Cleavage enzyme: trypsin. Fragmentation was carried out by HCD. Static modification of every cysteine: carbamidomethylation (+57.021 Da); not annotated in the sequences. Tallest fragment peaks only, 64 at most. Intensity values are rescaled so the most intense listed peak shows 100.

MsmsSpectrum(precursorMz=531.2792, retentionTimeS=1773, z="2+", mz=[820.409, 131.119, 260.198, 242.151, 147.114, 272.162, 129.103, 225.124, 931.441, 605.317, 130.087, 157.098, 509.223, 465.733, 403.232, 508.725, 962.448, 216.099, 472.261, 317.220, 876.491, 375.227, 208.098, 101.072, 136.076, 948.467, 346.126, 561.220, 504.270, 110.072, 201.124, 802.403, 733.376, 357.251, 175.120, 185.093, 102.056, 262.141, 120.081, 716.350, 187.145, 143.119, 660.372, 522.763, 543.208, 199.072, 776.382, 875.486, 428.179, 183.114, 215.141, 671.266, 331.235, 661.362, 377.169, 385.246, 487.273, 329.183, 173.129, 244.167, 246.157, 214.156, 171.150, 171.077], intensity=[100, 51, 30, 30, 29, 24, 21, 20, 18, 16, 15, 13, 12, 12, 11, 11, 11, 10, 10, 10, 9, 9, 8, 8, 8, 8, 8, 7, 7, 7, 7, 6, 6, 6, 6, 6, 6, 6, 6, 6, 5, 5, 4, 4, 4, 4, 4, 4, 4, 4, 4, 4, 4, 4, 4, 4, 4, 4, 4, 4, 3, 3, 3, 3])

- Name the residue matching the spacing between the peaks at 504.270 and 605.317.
  Gap 101.047: threonine (T), residue mass 101.048.

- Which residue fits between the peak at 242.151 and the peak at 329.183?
  The step is 87.032; serine (S) has residue mass 87.032 and matches it.

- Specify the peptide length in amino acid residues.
  Number of residues: 9.

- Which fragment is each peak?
  147.114 y1 +K, 260.198 y2 +L, 375.227 y3 +N[Deamidated], 504.270 y4 +E, 605.317 y5 +T, 733.376 y6 +Q, 820.409 y7 +S, 948.467 y8 +Q, 242.151 b2 +LQ, 329.183 b3 +S, 129.103 y1-18, 130.087 y1-17, 716.350 y6-17, 802.403 y7-18, 931.441 y8-17, 465.733 y8-18(2+), 225.124 b2-17, 214.156 a2, 522.763 precursor-17(2+), 216.099 int. QS, 346.126 int. TEN[Deamidated], 101.072 immonium Q, 102.056 immonium E

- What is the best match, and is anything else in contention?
  LQSQTEN[Deamidated]LK
Match confidence: 0.99

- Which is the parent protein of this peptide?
  Keratin, type II cytoskeletal 78 (KRT78, Q8N1N4), residues 339 to 347.

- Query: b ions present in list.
  b2 and b3.

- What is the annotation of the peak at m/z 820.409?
  m/z 820.409 is identified as y7, representing the last 7 residues (SQTENLK), charge 1+.